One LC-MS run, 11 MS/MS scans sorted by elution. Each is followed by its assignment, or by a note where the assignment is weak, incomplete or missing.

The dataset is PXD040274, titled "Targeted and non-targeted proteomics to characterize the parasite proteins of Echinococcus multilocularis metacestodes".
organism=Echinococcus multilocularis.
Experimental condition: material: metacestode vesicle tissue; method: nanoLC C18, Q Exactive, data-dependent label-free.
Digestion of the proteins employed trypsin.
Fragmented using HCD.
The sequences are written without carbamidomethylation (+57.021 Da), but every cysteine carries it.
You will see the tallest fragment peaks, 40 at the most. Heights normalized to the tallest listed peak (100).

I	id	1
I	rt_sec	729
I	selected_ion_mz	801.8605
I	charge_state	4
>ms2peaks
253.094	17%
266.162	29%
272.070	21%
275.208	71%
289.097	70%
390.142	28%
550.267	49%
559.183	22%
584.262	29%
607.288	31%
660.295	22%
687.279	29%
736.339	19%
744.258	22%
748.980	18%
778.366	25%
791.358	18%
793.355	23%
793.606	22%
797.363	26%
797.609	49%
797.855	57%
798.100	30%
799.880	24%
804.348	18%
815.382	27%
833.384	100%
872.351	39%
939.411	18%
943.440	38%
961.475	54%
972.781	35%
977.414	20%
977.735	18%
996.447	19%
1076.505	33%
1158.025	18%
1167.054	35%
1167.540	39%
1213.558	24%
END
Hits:
1. CQTGCHKPGVGHGTEPCKHDKPADCDKK: 90%
Modified residues: only the fixed ones
Intensity explained: 85%
Protein match: Expressed conserved protein (EmuJ_000108800, A0A087VYA2)
Position in protein: 30-57
Neutral mass: 3203.413 Da
Fragment matches: y2 +KK 275.21 | y4 +CD 550.27 | y6 +AD 736.34 | y7 +P 833.38 | y8 +K 961.48 | y9 +D 1076.51 | y10 +H 1213.56 | y10^2 607.29 | y13^2 +PCK 799.88 | y16^2 +GTE 943.44 | y21^2 1167.05 | y21^3 778.37 | y26^3 972.78 | b2 +CQ 289.10 | b3 +T 390.14 | b6 +GCH 744.26 | b7 +K 872.35 | b12^2 660.30 | b18^2 996.45 | b21^3 +HDK 791.36 | b26^3 977.41 | y7-H2O 815.38 | y21-H2O^2 1158.03 | b2-NH3 272.07 | parent-H2O^4 797.36 | parent-NH3^4 797.61 | internal-HD 253.09 | internal-HK 266.16 | internal-PADCD 559.18 | internal-PADCDK 687.28 | parent-NH3^4 13C 797.86 | parent-NH3^4 13C2 798.10

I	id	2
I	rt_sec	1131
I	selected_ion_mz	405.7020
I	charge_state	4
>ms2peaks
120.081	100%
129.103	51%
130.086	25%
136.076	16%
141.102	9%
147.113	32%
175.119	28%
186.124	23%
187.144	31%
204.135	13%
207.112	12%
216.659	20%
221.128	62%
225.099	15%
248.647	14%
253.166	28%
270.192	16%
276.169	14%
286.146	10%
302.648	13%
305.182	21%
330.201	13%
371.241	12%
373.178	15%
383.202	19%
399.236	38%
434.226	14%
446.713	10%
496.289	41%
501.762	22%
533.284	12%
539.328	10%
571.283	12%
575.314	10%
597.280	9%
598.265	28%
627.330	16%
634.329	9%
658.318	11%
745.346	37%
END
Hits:
1. IREPMTFSSHESAK: 99%
Modified residues: none
Intensity explained: 60%
Protein match: peptidylprolyl isomerase (EmuJ_001186200, A0A068XYL6)
Position in protein: 204-217
Neutral mass: 1618.779 Da
Fragment matches: y1 +K 147.11 | y3 +SA 305.18 | y4 +E 434.23 | y5 +H 571.28 | y5^2 286.15 | y6 +S 658.32 | y7 +S 745.35 | y7^2 373.18 | y8^2 +F 446.71 | b2 +IR 270.19 | b3 +E 399.24 | b4 +P 496.29 | b4^2 248.65 | b5 +M 627.33 | y1-H2O 129.10 | y1-NH3 130.09 | b2-NH3 253.17 | a3 371.24 | internal-SH 225.10 | internal-REP 383.20 | imm. F 120.08

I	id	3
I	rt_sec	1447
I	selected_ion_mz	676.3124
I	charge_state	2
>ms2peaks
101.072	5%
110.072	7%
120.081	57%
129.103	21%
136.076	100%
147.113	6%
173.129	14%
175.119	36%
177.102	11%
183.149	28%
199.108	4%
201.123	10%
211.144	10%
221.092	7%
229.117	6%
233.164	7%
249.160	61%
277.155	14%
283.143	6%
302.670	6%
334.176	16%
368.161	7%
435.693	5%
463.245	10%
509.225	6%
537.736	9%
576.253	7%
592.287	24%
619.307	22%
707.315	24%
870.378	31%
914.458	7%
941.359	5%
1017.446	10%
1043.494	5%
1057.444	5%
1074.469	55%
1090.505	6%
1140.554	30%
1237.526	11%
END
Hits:
1. SLPLQCCNMTK: 75%
Neutral mass: 1350.610 Da
Fragment matches: y1 +K 147.11 | y7 941.36 | y9^2 +PL 576.25 | b2 +SL 201.12 | y1-H2O 129.10 | a2 173.13 | imm. Q 101.07

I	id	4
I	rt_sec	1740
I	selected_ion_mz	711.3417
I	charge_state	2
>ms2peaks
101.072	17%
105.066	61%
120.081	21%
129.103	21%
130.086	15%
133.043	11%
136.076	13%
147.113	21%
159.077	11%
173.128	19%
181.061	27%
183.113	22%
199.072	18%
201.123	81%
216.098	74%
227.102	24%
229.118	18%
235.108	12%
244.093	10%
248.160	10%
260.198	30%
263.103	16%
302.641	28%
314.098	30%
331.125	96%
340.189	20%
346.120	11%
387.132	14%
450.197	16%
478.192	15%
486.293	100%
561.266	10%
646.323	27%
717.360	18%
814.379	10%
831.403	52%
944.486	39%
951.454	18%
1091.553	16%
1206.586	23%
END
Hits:
1. SQDFINACPELK: 99%
Modified residues: only the fixed ones
Intensity explained: 71%
Protein match: Alpha-1,4 glucan phosphorylase (EmuJ_000501600, A0A068Y3L6)
Position in protein: 726-737
Neutral mass: 1420.669 Da
Fragment matches: y1 +K 147.11 | y2 +L 260.20 | y4 +PE 486.29 | y5 +C 646.32 | y6 +A 717.36 | y7 +N 831.40 | y8 +I 944.49 | y9 +F 1091.55 | y10 +D 1206.59 | b2 +SQ 216.10 | b3 +D 331.13 | b4 +F 478.19 | y1-H2O 129.10 | y1-NH3 130.09 | y7-NH3 814.38 | b2-NH3 199.07 | b3-NH3 314.10 | a4 450.20 | internal-PE 227.10 | internal-DF-CO 235.11 | internal-QD 244.09 | internal-DF 263.10 | internal-PEL 340.19 | internal-NAC 346.12 | internal-CPE 387.13 | imm. Q 101.07 | imm. F 120.08 | imm. C(cam) 133.04

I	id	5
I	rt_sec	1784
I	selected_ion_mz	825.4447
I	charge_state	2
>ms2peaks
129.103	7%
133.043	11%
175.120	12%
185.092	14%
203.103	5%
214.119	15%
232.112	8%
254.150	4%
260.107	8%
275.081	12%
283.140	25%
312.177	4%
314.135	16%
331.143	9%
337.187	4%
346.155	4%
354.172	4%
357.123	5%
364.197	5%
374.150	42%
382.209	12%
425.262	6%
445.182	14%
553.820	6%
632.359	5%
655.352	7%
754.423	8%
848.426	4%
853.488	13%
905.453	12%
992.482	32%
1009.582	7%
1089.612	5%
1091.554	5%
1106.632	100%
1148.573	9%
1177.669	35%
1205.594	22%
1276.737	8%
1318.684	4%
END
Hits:
1. VNCVAPGVVVTELHR: 99%
Modified residues: only the fixed ones
Intensity explained: 62%
Protein match: 3 oxoacyl acyl carrier protein reductase (EmuJ_000792800, A0A068YAR5)
Position in protein: 221-235
Neutral mass: 1648.875 Da
Fragment matches: y1 +R 175.12 | y2 +H 312.18 | y3 +L 425.26 | y5 +TE 655.35 | y6 +V 754.42 | y7 +V 853.49 | y9 +GV 1009.58 | y10 +P 1106.63 | y10^2 553.82 | y11 +A 1177.67 | y12 +V 1276.74 | b2 +VN 214.12 | b3 +C 374.15 | y10-NH3 1089.61 | b3-NH3 357.12 | a3 346.16 | internal-CV-CO 232.11 | internal-PGV 254.15 | internal-CV 260.11 | internal-NC 275.08 | internal-CVA 331.14 | imm. C(cam) 133.04

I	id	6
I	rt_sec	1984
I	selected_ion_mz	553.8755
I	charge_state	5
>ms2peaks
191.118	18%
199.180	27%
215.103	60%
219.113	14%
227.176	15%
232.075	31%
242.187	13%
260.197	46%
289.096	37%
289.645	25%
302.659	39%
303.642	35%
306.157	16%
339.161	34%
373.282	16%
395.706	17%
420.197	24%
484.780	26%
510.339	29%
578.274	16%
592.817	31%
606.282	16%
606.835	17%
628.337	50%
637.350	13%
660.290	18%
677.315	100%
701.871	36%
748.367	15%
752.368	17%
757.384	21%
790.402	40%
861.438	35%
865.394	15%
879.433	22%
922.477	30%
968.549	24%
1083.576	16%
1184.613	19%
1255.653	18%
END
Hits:
1. DVPAHNWAIACQFATDSDQKHILK: 90%
Modified residues: only the fixed ones
Intensity explained: 52%
Protein match: Voltage dependent anion channel protein 2 (EmuJ_000297500, A0A068Y073)
Position in protein: 226-249
Neutral mass: 2764.341 Da
Fragment matches: y2 +LK 260.20 | y3 +I 373.28 | y4 +H 510.34 | y8 968.55 | y8^2 484.78 | y9 +D 1083.58 | y10 +T 1184.61 | y10^2 592.82 | y11 +A 1255.65 | y11^2 628.34 | y12^2 +F 701.87 | b2 +DV 215.10 | y2-H2O 242.19 | y13-NH3^2 757.38 | internal-PAH 306.16 | internal-PAHN 420.20 | internal-PAHNW 606.28 | internal-PAHNWA 677.32

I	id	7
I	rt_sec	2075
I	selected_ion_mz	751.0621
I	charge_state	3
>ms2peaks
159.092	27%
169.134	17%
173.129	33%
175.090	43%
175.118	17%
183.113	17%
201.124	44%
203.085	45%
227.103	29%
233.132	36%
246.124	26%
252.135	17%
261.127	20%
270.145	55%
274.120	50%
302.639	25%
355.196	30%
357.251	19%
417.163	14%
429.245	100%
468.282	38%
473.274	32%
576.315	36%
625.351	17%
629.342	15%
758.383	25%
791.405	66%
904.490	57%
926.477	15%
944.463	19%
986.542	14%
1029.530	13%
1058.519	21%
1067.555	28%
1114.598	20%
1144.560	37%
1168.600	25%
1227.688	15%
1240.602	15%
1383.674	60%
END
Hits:
1. ISSLPEKLPEVNWEYYRK: 90%
Modified residues: none
Intensity explained: 29%
Protein match: ATP synthase subunit d, mitochondrial (EmuJ_000707400, A0A068YBG9)
Position in protein: 42-59
Neutral mass: 2250.164 Da
Fragment matches: y4 629.34 | y5 +E 758.38 | y6 +W 944.46 | y10 1383.67 | b2 +IS 201.12 | b2-H2O 183.11 | b3-H2O 270.15 | a2 173.13 | internal-PEK 355.20 | internal-LPEK 468.28 | imm. W 159.09
Another precursor seems to contribute: AMMTYLSQFPNAK [z=2] - b2 203.09 | y4 429.25 | y5 576.32 | y7 791.41 | y8 904.49 | y9 1067.56 | y10 1168.60

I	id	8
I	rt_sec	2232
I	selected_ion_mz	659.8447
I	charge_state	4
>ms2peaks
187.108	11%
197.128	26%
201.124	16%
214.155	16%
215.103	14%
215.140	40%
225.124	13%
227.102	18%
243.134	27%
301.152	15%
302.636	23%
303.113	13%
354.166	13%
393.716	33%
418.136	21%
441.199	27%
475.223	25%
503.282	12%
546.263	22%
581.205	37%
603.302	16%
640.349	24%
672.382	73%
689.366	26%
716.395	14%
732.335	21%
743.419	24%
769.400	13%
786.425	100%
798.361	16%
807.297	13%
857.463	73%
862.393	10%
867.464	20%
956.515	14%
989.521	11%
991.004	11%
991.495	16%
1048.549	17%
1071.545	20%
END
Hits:
1. TAQLELAEQTKDEALQNLHDLQK: 60%
Neutral mass: 2635.350 Da
Fragment matches: y4 503.28 | y5 +H 640.35 | y7 +NL 867.46 | y17^2 991.00 | b3 +TAQ 301.15

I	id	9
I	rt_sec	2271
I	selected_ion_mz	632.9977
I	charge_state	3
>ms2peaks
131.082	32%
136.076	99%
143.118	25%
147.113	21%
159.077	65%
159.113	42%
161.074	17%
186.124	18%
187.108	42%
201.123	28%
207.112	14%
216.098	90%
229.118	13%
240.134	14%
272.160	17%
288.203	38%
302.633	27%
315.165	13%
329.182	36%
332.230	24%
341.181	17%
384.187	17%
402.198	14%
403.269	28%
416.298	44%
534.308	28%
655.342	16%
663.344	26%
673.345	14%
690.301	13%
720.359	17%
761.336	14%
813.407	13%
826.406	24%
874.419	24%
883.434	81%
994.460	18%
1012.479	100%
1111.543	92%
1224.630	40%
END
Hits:
1. TGLSVSQIVEGYEMAGKK: 99%
Modified residues: none
Intensity explained: 81%
Protein match: T-complex protein 1 subunit theta (EmuJ_000683800, A0A068YAT9)
Position in protein: 121-138
Neutral mass: 1895.971 Da
Fragment matches: y1 +K 147.11 | y3 +GK 332.23 | y4 +A 403.27 | y5 +M 534.31 | y6 +E 663.34 | y7 +Y 826.41 | y8 +G 883.43 | y9 +E 1012.48 | y10 +V 1111.54 | y11 +I 1224.63 | y13^2 +SQ 720.36 | y15^2 +SV 813.41 | b2 +TG 159.08 | b3 +L 272.16 | b7 673.35 | y9-H2O 994.46 | b4-H2O 341.18 | b7-H2O 655.34 | a2 131.08 | internal-SV-CO 159.11 | internal-GK 186.12 | internal-SV 187.11 | internal-LS 201.12 | internal-SQ 216.10 | internal-VE 229.12 | internal-VSQ 315.17 | internal-SQI 329.18 | internal-SVSQ 402.20 | imm. Y 136.08

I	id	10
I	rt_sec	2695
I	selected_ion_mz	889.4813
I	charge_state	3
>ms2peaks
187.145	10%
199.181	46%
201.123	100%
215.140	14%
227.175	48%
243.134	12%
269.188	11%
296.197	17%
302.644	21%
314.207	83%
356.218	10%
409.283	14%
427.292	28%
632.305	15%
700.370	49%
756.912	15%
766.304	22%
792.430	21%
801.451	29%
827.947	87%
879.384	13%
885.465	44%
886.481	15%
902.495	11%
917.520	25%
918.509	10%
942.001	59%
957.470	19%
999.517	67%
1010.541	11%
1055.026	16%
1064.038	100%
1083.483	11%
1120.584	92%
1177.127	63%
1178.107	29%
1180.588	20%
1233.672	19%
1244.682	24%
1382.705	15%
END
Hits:
1. SIILLEDIDAALPSREESINLAQR: 99%
Modified residues: none
Intensity explained: 80%
Protein match: Mitochondrial chaperone BCS1 (EmuJ_001078400, A0A068YLJ3)
Position in protein: 17-40
Neutral mass: 2665.422 Da
Fragment matches: y7 801.45 | y12^2 700.37 | y13^2 +L 756.91 | y14^2 +A 792.43 | y15^2 +A 827.95 | y16^2 +D 885.47 | y17^2 +I 942.00 | y18^2 +D 999.52 | y19^2 +E 1064.04 | y20^2 +L 1120.58 | y21^2 +L 1177.13 | y22^2 +I 1233.67 | b2 +SI 201.12 | b3 +I 314.21 | b4 +L 427.29 | y12-NH3 1382.71 | y19-H2O^2 1055.03 | b3-H2O 296.20 | b4-H2O 409.28 | internal-II-CO 199.18 | internal-LE-CO 215.14 | internal-II 227.18 | internal-LE 243.13 | internal-LLE 356.22

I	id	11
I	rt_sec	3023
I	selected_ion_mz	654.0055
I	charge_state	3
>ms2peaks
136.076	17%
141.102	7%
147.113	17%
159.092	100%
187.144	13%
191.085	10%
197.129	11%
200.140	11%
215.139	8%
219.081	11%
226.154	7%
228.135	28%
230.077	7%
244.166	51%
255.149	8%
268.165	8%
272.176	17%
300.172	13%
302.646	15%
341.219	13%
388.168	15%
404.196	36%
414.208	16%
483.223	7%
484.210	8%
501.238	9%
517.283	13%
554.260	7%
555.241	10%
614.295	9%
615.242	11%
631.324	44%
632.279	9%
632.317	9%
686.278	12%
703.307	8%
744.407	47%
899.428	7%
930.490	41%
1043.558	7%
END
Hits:
1. MSADNLALTLWINLCPK: 99%
Modified residues: only the fixed ones
Intensity explained: 83%
Protein match: RhoGAP domain containing protein (A0A068Y5H5)
Position in protein: 356-372
Neutral mass: 1958.995 Da
Fragment matches: y1 +K 147.11 | y2 +P 244.17 | y3 +C 404.20 | y4 +L 517.28 | y5 +N 631.32 | y6 +I 744.41 | y7 +W 930.49 | y8 +L 1043.56 | b2 +MS 219.08 | b6 632.28 | b7 +A 703.31 | y2-H2O 226.15 | y5-NH3 614.30 | b6-NH3 615.24 | b7-NH3 686.28 | b9-H2O 899.43 | a2 191.09 | internal-LT-CO 187.14 | internal-LT-H2O 197.13 | internal-NL-CO 200.14 | internal-LT 215.14 | internal-NL 228.14 | internal-DN 230.08 | internal-LW-CO 272.18 | internal-LW 300.17 | internal-INL 341.22 | internal-NLC 388.17 | imm. W 159.09